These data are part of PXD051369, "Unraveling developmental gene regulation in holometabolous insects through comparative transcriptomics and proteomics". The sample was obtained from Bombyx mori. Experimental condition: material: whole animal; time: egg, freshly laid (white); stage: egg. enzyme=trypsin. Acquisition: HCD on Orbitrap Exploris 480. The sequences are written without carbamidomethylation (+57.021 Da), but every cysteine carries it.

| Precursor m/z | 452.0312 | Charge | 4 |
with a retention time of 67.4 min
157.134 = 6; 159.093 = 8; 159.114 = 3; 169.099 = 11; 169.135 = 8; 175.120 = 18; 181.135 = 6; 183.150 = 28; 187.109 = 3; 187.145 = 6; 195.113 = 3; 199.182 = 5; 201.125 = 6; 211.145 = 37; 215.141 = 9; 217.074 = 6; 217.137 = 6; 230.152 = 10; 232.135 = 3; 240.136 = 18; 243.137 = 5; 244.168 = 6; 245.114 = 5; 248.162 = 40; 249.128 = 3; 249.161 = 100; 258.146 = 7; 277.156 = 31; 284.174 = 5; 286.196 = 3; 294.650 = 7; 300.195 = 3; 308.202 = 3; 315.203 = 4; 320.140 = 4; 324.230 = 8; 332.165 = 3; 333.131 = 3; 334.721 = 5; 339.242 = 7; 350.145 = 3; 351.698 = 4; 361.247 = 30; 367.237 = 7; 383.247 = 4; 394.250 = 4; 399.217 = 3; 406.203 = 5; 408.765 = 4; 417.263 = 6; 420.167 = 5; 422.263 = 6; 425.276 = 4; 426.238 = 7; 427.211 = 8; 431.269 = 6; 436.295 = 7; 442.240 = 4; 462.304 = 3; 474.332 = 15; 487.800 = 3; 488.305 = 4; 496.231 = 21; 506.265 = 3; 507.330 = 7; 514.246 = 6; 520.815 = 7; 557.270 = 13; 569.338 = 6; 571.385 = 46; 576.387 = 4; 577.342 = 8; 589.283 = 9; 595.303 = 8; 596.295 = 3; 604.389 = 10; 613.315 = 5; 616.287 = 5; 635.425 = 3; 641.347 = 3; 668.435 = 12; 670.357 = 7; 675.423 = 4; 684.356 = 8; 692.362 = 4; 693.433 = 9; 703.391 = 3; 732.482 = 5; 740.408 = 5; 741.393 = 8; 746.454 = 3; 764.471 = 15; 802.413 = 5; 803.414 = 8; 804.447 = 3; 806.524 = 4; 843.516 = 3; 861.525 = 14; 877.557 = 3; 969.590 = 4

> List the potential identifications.
YIEKPLKPAPPPIITK (confidence 99%)

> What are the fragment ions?
230.152  y2-H2O
248.162  y2
249.161  a2
277.156  b2
286.196  y5++
308.202  internal PPI
324.230  internal PII
334.721  y6++
339.242  internal KPL
361.247  y3
383.247  y7++
394.250  internal KPAP
406.203  b3
425.276  internal PIIT
436.295  internal PLKP
474.332  y4
507.330  internal PLKPA
520.815  b9++
569.338  b10++
571.385  y5
604.389  internal PLKPAP
668.435  y6
969.590  b8

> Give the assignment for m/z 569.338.
m/z 569.338 is labelled b10++, which refers to the first 10 residues (YIEKPLKPAP), charge 2+.